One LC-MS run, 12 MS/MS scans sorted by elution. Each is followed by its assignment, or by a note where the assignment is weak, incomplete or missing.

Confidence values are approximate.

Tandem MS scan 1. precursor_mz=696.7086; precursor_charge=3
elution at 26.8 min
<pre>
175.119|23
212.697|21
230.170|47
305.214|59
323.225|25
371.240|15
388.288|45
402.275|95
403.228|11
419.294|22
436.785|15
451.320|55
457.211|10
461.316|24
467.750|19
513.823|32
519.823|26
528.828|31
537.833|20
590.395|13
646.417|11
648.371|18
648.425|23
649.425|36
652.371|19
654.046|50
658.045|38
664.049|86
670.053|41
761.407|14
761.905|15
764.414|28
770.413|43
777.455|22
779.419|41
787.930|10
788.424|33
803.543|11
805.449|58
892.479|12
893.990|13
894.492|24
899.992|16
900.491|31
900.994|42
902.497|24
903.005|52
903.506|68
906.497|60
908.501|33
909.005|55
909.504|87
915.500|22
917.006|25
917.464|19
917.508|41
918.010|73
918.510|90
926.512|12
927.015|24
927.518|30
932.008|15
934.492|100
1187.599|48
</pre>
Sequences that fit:
* [TMTpro]-RNTEEPSS[Phospho]PVRK[TMTpro] - near certain
Calculated mass: 2087.1022 Da; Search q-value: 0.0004; Protein: Zinc finger CCCH domain-containing protein 13 (Zc3h13, E9Q784); Location: 103-114; Species: Mus musculus; Stretches of unproven order: N2-E4, P6-S8, P9-R11
Annotated peaks: 305.214 (cleaved tag) | 402.275 (y4++) | 403.228 (b4++) | 436.785 (y5-H3PO4++) | 451.320 (y1) | 461.316 (b1) | 467.750 (b5++) | 528.828 (y7-H3PO4++) | 590.395 (y2-NH3) | 664.049 (p-H3PO4+++) | 770.413 (b11-H3PO4++) | 777.455 (a4) | 788.424 (b4-NH3) | 803.543 (y4) | 805.449 (b4) | 906.497 (a5) | 917.464 (b5-NH3) | 934.492 (b5) | 1187.599 (b8-H3PO4)

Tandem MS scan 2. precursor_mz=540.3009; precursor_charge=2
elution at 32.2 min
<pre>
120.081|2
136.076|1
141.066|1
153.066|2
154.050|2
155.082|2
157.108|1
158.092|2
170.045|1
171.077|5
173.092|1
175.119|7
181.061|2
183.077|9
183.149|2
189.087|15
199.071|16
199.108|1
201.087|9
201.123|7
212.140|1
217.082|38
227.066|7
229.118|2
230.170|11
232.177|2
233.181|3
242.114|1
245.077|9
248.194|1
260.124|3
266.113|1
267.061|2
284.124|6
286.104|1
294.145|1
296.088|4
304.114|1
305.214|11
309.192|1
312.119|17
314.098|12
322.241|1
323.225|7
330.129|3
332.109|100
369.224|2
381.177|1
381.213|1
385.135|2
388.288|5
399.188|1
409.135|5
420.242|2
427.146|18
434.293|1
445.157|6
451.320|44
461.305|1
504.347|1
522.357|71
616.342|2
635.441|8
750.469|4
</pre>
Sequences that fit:
* [Acetyl]-ASEDIAK[TMTpro] - likely
Annotated peaks: 173.092 (a2) | 183.077 (b2-H2O) | 201.087 (b2) | 305.214 (cleaved tag) | 312.119 (b3-H2O) | 314.098 (internal SED-H2O) | 330.129 (b3) | 332.109 (internal SED) | 427.146 (b4-H2O) | 434.293 (y1-NH3) | 445.157 (b4) | 451.320 (y1) | 504.347 (y2-H2O) | 522.357 (y2) | 635.441 (y3) | 750.469 (y4)

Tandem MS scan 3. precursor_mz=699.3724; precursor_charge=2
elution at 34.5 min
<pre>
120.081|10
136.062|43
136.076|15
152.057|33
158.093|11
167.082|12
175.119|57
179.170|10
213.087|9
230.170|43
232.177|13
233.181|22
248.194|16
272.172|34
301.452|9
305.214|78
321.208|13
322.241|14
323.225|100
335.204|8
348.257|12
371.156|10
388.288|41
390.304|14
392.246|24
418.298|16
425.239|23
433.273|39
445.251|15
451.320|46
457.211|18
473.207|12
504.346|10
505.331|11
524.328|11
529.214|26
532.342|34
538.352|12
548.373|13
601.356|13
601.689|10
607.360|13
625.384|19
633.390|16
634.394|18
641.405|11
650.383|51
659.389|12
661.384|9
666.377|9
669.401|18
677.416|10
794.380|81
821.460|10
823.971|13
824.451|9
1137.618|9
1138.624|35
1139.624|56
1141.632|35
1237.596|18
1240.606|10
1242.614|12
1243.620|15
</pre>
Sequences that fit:
* [TMTpro]-IADGYEQAAR - very likely
Calculated mass: 1396.7271 Da; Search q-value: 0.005; Protein: T-complex protein 1 subunit epsilon (Cct5, P80316); Location: 133-142; Species: Mus musculus; Stretches of unproven order: A2-D3, Q7-A9
Annotated peaks: 136.076 (immonium Y) | 158.093 (y1-NH3) | 175.119 (y1) | 305.214 (cleaved tag) | 390.304 (a1) | 418.298 (b1) | 445.251 (y4) | 633.390 (a4) | 661.384 (b4) | 794.380 (y7) | 824.451 (b5)

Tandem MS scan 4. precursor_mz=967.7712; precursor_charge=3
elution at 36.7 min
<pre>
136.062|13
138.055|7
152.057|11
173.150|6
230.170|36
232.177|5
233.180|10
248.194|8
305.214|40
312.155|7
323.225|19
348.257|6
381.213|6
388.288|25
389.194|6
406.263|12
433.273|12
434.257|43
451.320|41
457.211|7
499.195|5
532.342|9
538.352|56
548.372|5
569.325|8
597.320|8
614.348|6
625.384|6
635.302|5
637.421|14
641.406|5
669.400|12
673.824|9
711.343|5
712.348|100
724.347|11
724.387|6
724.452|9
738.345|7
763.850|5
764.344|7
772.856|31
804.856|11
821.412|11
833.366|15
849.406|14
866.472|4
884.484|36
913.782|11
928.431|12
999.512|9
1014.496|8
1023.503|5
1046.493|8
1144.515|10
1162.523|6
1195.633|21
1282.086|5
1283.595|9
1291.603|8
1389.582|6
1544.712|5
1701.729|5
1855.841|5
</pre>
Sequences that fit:
* [TMTpro]-EYDHM[Oxidation]NGSRES[Phospho]PVDC[Carbamidomethyl]SVSK[TMTpro] - likely
* [TMTpro]-EYDHM[Oxidation]NGS[Phospho]RESPVDC[Carbamidomethyl]SVSK[TMTpro] - long shot
Protein: Friend leukemia integration 1 transcription factor (Fli1, P26323); Location: 69-87; Species: Mus musculus
Annotated peaks under the best match: 305.214 (cleaved tag) | 312.155 (internal PVD) | 406.263 (a1) | 434.257 (b1) | 451.320 (y1) | 538.352 (y2) | 569.325 (a2) | 597.320 (b2) | 637.421 (y3) | 712.348 (b3) | 724.452 (y4) | 804.856 (b11-H3PO4++) | 821.412 (a4) | 849.406 (b4) | 866.472 (y5-H2O) | 884.484 (y5) | 999.512 (y6) | 1046.493 (y16-H3PO4++) | 1195.633 (y8)

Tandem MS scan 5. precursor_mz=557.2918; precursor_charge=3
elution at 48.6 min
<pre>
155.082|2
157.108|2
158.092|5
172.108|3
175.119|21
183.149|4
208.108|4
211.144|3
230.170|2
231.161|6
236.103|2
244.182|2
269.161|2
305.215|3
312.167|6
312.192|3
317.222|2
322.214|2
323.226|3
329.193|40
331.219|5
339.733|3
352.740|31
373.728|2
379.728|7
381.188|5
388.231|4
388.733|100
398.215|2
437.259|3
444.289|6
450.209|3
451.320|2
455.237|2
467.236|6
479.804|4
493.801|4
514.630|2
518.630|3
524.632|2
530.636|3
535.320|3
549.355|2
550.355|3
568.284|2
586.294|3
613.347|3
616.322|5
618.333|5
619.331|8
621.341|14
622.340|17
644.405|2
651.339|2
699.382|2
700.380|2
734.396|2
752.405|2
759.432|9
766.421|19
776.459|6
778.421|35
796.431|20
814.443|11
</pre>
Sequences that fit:
* [TMTpro]-RISDPLTSS[Phospho]PGR - likely
* [TMTpro]-RISDPLT[Phospho]SSPGR - long shot
Protein: DNA replication licensing factor MCM2 (Mcm2, P97310); Location: 19-30; Species: Mus musculus
Annotated peaks under the best match: 155.082 (internal PG) | 157.108 (y1-H2O) | 158.092 (y1-NH3) | 175.119 (y1) | 183.149 (internal PL-CO) | 211.144 (internal PL) | 231.161 (b1++) | 305.215 (cleaved tag) | 312.167 (y3-NH3) | 312.192 (internal PLT) | 322.214 (b3-H2O++) | 329.193 (y3) | 331.219 (b3++) | 379.728 (b4-H2O++) | 388.733 (b4++) | 398.215 (y4-H3PO4) | 437.259 (b5++) | 493.801 (b6++) | 524.632 (p-H3PO4+++) | 535.320 (b7-H2O++) | 586.294 (y6-H3PO4) | 644.405 (b3-NH3) | 699.382 (y7-H3PO4) | 759.432 (b4-NH3) | 776.459 (b4) | 796.431 (y8-H3PO4)

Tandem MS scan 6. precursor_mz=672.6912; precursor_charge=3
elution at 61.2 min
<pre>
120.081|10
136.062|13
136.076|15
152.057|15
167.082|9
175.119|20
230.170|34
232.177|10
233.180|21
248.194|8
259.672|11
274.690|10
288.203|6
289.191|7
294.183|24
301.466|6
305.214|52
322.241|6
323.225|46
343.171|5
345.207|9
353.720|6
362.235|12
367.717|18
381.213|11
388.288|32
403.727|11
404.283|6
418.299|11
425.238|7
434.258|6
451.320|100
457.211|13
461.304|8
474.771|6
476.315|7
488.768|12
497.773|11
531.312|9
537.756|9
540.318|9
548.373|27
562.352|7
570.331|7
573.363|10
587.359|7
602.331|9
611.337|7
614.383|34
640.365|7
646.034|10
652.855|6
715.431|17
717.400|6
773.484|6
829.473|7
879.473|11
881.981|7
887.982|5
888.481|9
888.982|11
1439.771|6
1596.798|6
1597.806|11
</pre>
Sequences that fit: no reliable match

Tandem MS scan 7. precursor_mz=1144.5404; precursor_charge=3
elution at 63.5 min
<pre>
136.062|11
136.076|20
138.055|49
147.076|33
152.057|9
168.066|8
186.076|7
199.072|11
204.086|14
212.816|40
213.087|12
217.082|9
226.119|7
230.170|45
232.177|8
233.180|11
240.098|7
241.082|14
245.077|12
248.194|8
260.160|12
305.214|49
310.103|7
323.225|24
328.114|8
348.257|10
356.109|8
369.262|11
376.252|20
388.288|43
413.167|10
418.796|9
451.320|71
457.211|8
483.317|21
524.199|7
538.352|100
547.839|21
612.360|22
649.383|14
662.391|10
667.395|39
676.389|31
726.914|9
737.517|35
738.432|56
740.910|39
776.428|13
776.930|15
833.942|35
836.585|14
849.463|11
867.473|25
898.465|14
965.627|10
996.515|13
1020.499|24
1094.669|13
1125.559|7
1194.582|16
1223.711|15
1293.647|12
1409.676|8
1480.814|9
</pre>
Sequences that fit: no reliable match

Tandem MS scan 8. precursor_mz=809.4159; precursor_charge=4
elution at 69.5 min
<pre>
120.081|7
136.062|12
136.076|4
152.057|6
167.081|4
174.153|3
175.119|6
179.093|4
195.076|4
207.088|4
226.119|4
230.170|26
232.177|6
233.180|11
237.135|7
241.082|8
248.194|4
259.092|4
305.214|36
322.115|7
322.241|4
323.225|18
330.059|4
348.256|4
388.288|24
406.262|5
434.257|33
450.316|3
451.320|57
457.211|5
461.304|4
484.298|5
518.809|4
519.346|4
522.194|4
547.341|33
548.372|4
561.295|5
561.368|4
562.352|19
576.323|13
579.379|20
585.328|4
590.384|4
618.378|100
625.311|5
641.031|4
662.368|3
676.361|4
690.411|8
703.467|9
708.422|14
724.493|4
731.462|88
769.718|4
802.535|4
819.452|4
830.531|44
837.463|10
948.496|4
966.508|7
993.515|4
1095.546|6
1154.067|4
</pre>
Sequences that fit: unknown

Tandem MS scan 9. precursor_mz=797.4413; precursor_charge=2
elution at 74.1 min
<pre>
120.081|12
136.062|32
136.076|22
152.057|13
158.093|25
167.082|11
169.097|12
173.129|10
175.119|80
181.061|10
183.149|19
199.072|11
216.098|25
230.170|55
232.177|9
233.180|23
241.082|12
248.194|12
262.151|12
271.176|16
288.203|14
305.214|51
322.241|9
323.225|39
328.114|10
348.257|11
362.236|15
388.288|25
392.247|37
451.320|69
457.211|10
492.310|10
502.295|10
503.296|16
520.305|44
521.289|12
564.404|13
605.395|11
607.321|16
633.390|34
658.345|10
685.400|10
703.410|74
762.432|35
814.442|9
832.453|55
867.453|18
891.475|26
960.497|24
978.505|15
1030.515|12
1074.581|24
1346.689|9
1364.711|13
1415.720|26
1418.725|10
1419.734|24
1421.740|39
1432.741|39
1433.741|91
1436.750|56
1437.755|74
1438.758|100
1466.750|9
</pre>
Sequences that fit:
* [TMTpro]-SQLETS[Phospho]LK[TMTpro] - toss-up
* [TMTpro]-SQLET[Phospho]SLK[TMTpro] - toss-up
Protein: Aflatoxin B1 aldehyde reductase member 2 (Akr7a2, Q8CG76); Location: 129-136; Species: Mus musculus
Annotated peaks under the best match: 305.214 (cleaved tag) | 392.247 (b1) | 451.320 (y1) | 492.310 (a2) | 502.295 (b2-H2O) | 520.305 (b2) | 564.404 (y2) | 605.395 (a3) | 633.390 (b3) | 762.432 (b4) | 814.442 (y4-H2O) | 832.453 (y4) | 1074.581 (y6)

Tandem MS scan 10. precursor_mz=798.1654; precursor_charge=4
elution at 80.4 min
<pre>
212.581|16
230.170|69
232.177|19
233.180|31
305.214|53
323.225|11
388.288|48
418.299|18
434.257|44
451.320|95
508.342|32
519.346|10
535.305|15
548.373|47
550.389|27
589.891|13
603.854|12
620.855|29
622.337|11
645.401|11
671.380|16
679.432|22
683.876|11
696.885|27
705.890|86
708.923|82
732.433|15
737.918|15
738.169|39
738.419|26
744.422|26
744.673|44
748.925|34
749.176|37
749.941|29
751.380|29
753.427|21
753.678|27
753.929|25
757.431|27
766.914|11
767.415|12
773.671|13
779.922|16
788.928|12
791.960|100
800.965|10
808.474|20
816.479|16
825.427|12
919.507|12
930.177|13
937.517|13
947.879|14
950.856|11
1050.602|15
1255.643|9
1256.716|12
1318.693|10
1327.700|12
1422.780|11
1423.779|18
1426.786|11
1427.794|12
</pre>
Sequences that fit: no reliable match

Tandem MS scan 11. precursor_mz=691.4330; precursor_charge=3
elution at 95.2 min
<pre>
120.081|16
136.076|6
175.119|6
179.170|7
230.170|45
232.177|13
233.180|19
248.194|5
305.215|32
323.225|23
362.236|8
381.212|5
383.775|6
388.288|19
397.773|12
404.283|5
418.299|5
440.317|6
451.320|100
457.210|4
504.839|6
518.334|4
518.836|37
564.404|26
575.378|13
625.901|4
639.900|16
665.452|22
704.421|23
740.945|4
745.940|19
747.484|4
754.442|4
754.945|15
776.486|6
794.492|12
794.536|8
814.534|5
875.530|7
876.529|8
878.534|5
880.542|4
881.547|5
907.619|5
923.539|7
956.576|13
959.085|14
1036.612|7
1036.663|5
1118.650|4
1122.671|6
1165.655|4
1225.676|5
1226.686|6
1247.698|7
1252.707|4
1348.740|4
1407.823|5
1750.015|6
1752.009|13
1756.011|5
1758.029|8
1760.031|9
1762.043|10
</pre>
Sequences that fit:
* [TMTpro]-EVLAK[TMTpro]EETLK[TMTpro] - likely
Annotated peaks: 305.215 (cleaved tag) | 451.320 (y1) | 564.404 (y2) | 575.378 (b5++) | 639.900 (b6++) | 665.452 (y3) | 704.421 (b7++) | 745.940 (b8-H2O++) | 754.945 (b8++) | 776.486 (y4-H2O) | 794.492 (y4) | 923.539 (y5) | 1407.823 (b7)

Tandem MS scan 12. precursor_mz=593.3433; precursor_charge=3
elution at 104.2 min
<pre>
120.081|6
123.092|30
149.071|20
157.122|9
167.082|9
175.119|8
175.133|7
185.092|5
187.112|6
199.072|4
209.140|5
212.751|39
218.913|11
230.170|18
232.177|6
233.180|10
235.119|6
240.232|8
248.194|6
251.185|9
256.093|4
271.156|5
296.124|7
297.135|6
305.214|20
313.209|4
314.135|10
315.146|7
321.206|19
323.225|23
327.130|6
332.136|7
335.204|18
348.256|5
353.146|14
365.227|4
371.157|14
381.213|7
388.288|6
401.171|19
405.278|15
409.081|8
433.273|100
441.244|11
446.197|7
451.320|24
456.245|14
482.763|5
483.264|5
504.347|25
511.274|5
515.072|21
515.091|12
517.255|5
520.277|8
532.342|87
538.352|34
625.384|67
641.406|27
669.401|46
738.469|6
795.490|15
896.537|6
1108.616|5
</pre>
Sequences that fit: unknown
A peptide near this m/z would explain some peaks: [TMTpro]-QVHPDTGISSK[TMTpro] (3+), giving 451.320 (y1) | 532.342 (b2) | 538.352 (y2) | 625.384 (y3) | 669.401 (b3) | 738.469 (y4) | 795.490 (y5) | 896.537 (y6) | 1108.616 (y8)

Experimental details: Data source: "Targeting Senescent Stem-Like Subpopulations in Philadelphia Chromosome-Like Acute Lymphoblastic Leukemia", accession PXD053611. Sample species: Mus musculus. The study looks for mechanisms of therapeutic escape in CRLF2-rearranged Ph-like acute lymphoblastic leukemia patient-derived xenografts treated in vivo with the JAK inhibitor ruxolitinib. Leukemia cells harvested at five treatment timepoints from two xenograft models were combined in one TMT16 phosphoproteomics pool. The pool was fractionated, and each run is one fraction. Conditions of this sample: run type: fraction series; material: leukemia cells from xenograft; health: CRLF2-rearranged Ph-like B-cell acute lymphoblastic leukemia; treatment: ruxolitinib in vivo; extract: TiO2 phosphopeptide enrichment; mixed channels: ruxolitinib 0, 3, 7, 28, 56 days in two xenograft models; fraction: 16. Peptides were produced with trypsin as the protease. Which instrument and fragmentation? Q Exactive HF and HCD.